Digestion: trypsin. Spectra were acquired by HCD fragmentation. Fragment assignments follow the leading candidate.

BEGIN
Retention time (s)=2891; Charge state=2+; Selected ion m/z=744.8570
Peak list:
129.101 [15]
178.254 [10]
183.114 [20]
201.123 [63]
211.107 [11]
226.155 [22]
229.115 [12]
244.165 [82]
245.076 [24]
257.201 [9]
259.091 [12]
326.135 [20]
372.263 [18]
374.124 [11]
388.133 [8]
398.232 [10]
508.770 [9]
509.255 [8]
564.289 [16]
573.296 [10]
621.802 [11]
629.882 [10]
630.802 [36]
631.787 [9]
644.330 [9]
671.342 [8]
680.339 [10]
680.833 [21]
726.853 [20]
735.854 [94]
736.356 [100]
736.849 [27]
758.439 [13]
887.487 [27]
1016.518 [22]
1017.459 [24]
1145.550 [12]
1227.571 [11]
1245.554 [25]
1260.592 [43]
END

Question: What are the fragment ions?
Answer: 244.165 y2, 372.263 y3, 758.439 y6, 887.487 y7, 1016.518 y8, 508.770 y8 2+, 1145.550 y9, 573.296 y9 2+, 1260.592 y10, 630.802 y10 2+, 680.339 y11 2+, 229.115 b2, 1245.554 b10, 129.101 y1-H2O, 226.155 y2-H2O, 564.289 y9-H2O 2+, 621.802 y10-H2O 2+, 671.342 y11-H2O 2+, 211.107 b2-H2O, 326.135 b3-H2O, 201.123 a2, 735.854 parent-H2O 2+, 736.356 parent-NH3 2+, 245.076 internal DE, 259.091 internal EE, 388.133 internal EEE

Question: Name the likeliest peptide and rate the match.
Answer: {"EVDEEEEEKKPK": "near certain"}

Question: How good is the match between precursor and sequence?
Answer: Calculated m/z: 744.8568; error: +0.2 ppm.